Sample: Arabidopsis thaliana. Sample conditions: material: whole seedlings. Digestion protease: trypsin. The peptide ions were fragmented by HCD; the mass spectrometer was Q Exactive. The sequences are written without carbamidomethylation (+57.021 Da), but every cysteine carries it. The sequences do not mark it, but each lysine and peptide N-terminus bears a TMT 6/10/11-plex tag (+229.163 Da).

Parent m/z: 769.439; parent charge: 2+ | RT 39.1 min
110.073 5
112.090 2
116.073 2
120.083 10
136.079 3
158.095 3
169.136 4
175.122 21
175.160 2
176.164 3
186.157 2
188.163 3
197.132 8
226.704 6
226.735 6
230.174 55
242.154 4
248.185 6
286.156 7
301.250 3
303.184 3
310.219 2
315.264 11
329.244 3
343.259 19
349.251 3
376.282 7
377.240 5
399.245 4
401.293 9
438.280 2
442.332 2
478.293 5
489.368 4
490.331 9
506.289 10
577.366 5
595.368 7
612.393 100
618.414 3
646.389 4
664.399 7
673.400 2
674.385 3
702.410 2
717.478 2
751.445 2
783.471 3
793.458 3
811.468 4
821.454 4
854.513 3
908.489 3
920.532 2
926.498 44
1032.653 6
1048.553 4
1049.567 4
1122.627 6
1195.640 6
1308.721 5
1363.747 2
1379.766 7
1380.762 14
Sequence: LFSSFDPVIQR, probability 99%
Explained intensity: 70% | Bonds covered: 9 of 10 | Precursor neutral mass: 1536.863 Da
Matched peaks: [(112.090, "Imm-R-NH3"), (120.083, "Imm-F"), (158.095, "y1-NH3"), (169.136, "internal-PV-CO"), (175.122, "y1"), (197.132, "internal-PV"), (230.174, "tag ion"), (242.154, "internal-IQ"), (286.156, "y2-NH3"), (303.184, "y2"), (310.219, "internal-PVI"), (315.264, "a1"), (343.259, "b1"), (399.245, "y3-NH3"), (438.280, "internal-PVIQ"), (490.331, "b2"), (577.366, "b3"), (595.368, "y5-NH3"), (612.393, "y5"), (646.389, "b4-H2O"), (664.399, "b4"), (783.471, "a5"), (793.458, "b5-H2O"), (811.468, "b5"), (908.489, "b6-H2O"), (926.498, "b6"), (1048.553, "y9"), (1122.627, "b8"), (1195.640, "y10")]
Probable co-eluting peptide: FEPAFVELK [z=2] - y1 376.282, y2 489.368, b2 506.289, y3 618.414, b4 674.385, y4 717.478, b5 821.454, b6 920.532, y7 1032.653, b7 1049.567